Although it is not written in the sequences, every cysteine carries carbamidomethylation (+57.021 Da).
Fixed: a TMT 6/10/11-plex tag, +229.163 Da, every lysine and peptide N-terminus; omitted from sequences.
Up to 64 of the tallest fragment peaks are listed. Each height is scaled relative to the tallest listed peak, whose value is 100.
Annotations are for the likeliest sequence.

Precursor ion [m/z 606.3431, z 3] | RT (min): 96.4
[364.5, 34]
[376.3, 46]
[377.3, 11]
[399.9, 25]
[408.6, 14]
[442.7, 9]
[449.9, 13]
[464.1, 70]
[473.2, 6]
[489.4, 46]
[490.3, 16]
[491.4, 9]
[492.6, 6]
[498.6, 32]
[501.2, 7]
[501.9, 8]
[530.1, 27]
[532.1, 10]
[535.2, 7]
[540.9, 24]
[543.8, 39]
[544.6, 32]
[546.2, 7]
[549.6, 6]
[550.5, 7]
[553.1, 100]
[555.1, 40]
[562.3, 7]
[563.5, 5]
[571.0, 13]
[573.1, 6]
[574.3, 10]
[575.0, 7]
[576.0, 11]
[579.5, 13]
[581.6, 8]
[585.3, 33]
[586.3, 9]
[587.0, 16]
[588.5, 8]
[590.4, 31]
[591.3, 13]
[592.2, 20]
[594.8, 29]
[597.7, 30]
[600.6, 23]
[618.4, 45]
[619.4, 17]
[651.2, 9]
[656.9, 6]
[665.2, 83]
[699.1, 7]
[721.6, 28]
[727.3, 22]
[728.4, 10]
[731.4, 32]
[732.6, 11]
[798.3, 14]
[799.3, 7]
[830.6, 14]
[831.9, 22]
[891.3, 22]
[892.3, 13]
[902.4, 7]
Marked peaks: 376.3 is y1 | 489.4 is y2 | 618.4 is y3 | 731.4 is y4 | 590.4 is b3 | 727.3 is b4 | 364.5 is b4 2+ | 399.9 is b5 2+ | 464.1 is b6 2+ | 543.8 is b7 2+ | 665.2 is b9 2+ | 721.6 is b10 2+ | 473.2 is b2-H2O | 562.3 is a3 | 377.3 is y1 isotope | 490.3 is y2 isotope | 591.3 is b3 isotope | 619.4 is y3 isotope | 728.4 is b4 isotope | 732.6 is y4 isotope
Top candidate: NFVHAQCLELK
Confidence: very high, 99%
Mods: only the fixed ones | Molecular formula: C76[13C]8H135N19[15N]2O21S | Calculated monoisotopic mass: 1816.0071 Da | Precursor mass error: +0.2 ppm | Cleavages seen: 8 of 10 | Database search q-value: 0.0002 | Protein match: Midasin (MDN1, Q9NU22) | Residues: 2884-2894 | Taxon: Homo sapiens | Residues the ladder does not order: N1-V3

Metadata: In terms of species, the sample is from Homo sapiens. Conditions of this sample: run type: fraction series; material: hiPSC-derived pancreatic endocrine cells and adult pancreatic islets (mixed in TMT pool); extract: basic pH reversed-phase peptide fraction. Protein cleavage by trypsin. Fragmentation was carried out by CID, with Orbitrap Fusion as the instrument. Expect fragment mass errors of up to 0.5 m/z.